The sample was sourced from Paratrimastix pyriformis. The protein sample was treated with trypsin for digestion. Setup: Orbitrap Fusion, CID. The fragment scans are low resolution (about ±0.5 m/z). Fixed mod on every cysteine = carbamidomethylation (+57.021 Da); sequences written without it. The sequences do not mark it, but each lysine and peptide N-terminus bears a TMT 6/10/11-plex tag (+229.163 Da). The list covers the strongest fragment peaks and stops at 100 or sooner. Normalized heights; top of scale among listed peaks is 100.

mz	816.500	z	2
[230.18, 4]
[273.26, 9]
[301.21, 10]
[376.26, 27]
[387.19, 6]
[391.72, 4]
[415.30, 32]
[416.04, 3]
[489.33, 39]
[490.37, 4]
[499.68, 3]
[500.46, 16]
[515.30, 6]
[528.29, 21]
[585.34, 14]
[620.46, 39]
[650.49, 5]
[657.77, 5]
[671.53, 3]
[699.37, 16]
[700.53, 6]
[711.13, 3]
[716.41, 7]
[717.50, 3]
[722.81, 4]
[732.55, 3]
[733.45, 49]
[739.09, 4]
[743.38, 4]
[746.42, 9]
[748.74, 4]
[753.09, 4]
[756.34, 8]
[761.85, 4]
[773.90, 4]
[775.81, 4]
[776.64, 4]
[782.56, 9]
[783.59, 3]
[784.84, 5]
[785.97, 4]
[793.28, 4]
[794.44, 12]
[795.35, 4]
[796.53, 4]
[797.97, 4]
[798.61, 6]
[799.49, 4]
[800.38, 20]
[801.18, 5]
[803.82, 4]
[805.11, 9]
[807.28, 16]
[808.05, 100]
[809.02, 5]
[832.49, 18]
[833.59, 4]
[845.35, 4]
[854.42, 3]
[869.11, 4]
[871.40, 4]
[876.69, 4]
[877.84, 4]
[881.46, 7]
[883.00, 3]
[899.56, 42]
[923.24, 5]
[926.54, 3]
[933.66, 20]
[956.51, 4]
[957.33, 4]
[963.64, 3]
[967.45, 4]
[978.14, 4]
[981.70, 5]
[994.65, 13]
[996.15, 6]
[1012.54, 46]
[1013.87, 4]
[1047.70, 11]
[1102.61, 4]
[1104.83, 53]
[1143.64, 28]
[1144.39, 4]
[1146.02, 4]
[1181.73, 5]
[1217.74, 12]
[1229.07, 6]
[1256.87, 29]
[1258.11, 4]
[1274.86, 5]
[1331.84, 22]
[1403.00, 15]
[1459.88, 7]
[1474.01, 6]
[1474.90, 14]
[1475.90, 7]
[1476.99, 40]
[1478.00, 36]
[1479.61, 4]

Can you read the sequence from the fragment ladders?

Precursor (2+) at m/z 816.500: neutral mass 1630.985 Da.

y ladder as read from the C-terminus, with water plus a proton (19.018) as the base:
y1 376.26: +357.24 = K(+229.16)
y2 489.33: +113.07 = L/I
y3 620.46: +131.13 = M
y4 733.45: +112.99 = L/I
y5 832.49: +99.04 = V
y6 933.66: +101.17 = T
y7 1047.70: +114.04 = N
y8 1104.83: +57.13 = G
y9 1217.74: +112.91 = L/I
y10 1331.84: +114.10 = N
Subtracting the last y ion from MH+: 300.15 = A with the terminal +229.16

b ladder as read from the N-terminus, with a proton (1.007) as the base:
b1 301.21: +300.20 = A with the terminal +229.16
b2 415.30: +114.09 = N
b3 528.29: +112.99 = L/I
b4 585.34: +57.05 = G
b5 699.37: +114.03 = N
b6 800.38: +101.01 = T
b7 899.56: +99.18 = V
b8 1012.54: +112.98 = L/I
b9 1143.64: +131.10 = M
b10 1256.87: +113.23 = L/I
Final b -> MH+ less water: 357.11 = K(+229.16)

With a calculated mass of 1630.985 Da, ANLGNTVLMLK is the matched peptide. The mass differences alone cannot distinguish L from I.

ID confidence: 99%
Assignments:
y8 1104.83
y4 733.45
b8 1012.54
b7 899.56
y3 620.46
y2 489.33
b2 415.30
b10 1256.87
b9 1143.64
y1 376.26
y10 1331.84
b3 528.29
b6 800.38
y6 933.66
y5 832.49
precursor-H2O++ 807.28
a3 500.46
b5 699.37
b4 585.34
b8-H2O 994.65
y9 1217.74
y7 1047.70
b1 301.21
a1 273.26
b6-H2O 782.56
y4-NH3 716.41
b7-H2O 881.46
b5 isotope 700.53
a2 387.19
b6 isotope 801.18
y2 isotope 490.37
y5 isotope 833.59
y4-NH3 isotope 717.50
b6-H2O isotope 783.59